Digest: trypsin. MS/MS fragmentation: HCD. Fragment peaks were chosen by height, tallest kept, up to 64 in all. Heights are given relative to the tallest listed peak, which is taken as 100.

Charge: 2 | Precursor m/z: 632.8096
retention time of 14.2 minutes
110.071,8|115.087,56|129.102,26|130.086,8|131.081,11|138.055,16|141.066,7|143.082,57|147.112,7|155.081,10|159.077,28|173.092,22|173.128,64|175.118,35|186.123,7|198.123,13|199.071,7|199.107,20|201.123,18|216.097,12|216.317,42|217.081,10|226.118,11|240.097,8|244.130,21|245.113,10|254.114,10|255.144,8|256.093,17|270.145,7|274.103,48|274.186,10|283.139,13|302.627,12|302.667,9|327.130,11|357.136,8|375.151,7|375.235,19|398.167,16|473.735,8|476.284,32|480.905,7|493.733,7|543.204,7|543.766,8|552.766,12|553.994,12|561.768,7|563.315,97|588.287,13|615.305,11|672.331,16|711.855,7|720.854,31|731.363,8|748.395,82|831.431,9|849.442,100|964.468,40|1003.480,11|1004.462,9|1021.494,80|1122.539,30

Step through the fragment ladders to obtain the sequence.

The precursor appears at m/z 632.8096 with charge 2+; its neutral mass is 1263.605 Da.

Starting from water plus a proton (19.018), the y series reads from the C-terminus:
y1 175.118: +156.100 = R
y2 274.186: +99.068 = V
y3 375.235: +101.049 = T
y4 476.284: +101.049 = T
y5 563.315: +87.031 = S
y7 748.395: +185.080 = perhaps A + N, or G + Q (order unknown)
y8 849.442: +101.047 = T
y9 964.468: +115.026 = D
y10 1021.494: +57.026 = G
y11 1122.539: +101.045 = T
Last y -> MH+ (whole peptide): 142.07 = a gap consistent with A + A

b ladder, read from the N-terminal end, beginning with a proton (1.007):
b2 143.082: +142.075 = a gap consistent with A + A
b3 244.130: +101.048 = T

That gives [gap 142.075]TGDT[gap 185.080]STTVR; these steps do not settle the rest.

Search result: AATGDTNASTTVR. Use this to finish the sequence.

AA weighs 142.074, for the gap of 142.075.
NA weighs 185.080, for the gap of 185.080.
Peptide mass: 1263.606 Da (calculated).

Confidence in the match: 99%
Ion assignments: 115.087 (a2); 131.081 (internal-TG-CO); 141.066 (internal-TG-H2O); 143.082 (b2); 155.081 (internal-AT-H2O); 159.077 (internal-TG); 173.092 (internal-AT); 173.128 (internal-TV-CO); 175.118 (y1); 199.071 (internal-DT-H2O); 201.123 (internal-TV); 216.097 (internal-TN); 217.081 (internal-DT); 226.118 (b3-H2O); 244.130 (b3); 256.093 (internal-TGD-H2O); 274.103 (internal-TGD); 274.186 (y2); 283.139 (b4-H2O); 375.151 (internal-TGDT); 375.235 (y3); 398.167 (b5-H2O); 473.735 (y9-H2O++); 476.284 (y4); 552.766 (y11-H2O++); 561.768 (y11++); 563.315 (y5); 588.287 (y12-H2O++); 731.363 (y7-NH3); 748.395 (y7); 831.431 (y8-H2O); 849.442 (y8); 964.468 (y9); 1003.480 (y10-H2O); 1004.462 (y10-NH3); 1021.494 (y10); 1122.539 (y11)